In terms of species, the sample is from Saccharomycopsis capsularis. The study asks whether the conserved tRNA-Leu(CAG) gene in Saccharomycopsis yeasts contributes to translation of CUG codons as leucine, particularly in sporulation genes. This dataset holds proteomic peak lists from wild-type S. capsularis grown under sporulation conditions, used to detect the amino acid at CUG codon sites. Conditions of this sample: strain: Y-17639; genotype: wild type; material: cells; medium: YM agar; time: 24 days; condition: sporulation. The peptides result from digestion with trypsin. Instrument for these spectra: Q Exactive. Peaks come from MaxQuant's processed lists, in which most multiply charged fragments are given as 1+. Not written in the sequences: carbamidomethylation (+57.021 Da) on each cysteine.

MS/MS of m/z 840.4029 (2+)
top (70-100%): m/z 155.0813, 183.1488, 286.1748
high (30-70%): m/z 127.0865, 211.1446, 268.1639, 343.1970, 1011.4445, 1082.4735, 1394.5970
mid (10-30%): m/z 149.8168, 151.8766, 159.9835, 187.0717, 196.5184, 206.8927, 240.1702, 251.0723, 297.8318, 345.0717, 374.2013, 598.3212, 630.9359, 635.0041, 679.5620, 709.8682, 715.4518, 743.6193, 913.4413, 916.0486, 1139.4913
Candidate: GPKVSESDM[Oxidation]LFYYK - possible, 60%
Annotated peaks:
  127.0865 a2
  155.0813 b2
  598.3212 b6
  1082.4735 y8